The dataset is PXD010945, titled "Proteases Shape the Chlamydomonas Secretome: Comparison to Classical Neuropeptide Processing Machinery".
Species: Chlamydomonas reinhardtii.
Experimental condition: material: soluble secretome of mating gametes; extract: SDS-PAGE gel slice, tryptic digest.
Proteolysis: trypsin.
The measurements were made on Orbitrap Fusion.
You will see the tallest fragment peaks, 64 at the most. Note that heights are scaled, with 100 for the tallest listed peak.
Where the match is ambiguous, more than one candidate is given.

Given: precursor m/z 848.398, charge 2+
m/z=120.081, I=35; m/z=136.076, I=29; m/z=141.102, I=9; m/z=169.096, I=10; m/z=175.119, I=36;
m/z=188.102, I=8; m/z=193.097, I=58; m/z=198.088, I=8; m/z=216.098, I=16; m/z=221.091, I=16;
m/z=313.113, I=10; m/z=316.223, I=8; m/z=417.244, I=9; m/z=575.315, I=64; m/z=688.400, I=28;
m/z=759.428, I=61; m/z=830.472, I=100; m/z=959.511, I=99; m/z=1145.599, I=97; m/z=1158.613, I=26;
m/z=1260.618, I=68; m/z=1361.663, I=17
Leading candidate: GYNTDWEAAISAIER
Probability correct: 99%
Runners-up: none found
Mods: none
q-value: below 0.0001
Precursor neutral mass: 1694.781 Da
Order not fixed by the main ion series: G1-Y2, S11-A12, I13-E14
Peak annotations: 136.076 = imm(Y), 175.119 = y1, 188.102 = int. NT-CO, 193.097 = a2, 198.088 = int. NT-H2O, 216.098 = int. NT, 221.091 = b2, 417.244 = y3, 575.315 = y5, 688.400 = y6, 759.428 = y7, 830.472 = y8, 959.511 = y9, 1145.599 = y10, 1260.618 = y11, 1361.663 = y12